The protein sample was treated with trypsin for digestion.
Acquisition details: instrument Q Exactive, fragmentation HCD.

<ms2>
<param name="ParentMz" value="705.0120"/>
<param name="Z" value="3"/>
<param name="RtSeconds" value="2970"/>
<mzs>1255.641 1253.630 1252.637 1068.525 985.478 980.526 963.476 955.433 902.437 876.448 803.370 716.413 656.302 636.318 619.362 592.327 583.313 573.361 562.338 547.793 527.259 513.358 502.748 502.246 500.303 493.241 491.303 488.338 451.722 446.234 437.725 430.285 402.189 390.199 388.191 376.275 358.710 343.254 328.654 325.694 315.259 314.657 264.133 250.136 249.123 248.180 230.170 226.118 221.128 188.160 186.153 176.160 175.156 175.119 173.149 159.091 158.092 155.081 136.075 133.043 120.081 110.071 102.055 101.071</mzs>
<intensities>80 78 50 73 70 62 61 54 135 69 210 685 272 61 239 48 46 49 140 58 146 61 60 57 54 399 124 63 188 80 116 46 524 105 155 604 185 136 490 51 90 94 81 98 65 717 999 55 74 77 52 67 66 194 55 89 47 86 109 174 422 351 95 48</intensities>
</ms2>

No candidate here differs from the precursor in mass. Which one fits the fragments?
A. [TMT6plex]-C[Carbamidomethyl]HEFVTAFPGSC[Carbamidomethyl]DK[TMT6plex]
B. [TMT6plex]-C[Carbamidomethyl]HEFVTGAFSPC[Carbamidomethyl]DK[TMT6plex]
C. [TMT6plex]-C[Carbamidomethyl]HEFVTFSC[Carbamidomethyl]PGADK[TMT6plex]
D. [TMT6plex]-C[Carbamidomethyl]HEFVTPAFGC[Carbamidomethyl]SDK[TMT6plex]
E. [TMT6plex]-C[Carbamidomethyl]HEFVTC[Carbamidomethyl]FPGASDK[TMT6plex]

Select C ([TMT6plex]-C[Carbamidomethyl]HEFVTFSC[Carbamidomethyl]PGADK[TMT6plex]). How many b and y ions match? 12 for A, 12 for B, 18 for C, 12 for D and 12 for E.

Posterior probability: 99%
Fragment assignments:
102.055,Imm-E
110.071,Imm-H
120.081,Imm-F
133.043,Imm-C(cam)
155.081,PG internal
221.128,TF-CO internal
226.118,PGA internal
230.170,whole tag
249.123,TF internal
264.133,b2++
328.654,b3++
358.710,y5++
376.275,y1
390.199,b1
402.189,b4++
451.722,b5++
491.303,y2
493.241,b6-H2O++
502.246,b6++
502.748,b6++ 13C
527.259,b2
562.338,y3
619.362,y4
656.302,b3
716.413,y5
803.370,b4
876.448,y6
902.437,b5
963.476,y7
985.478,b6-H2O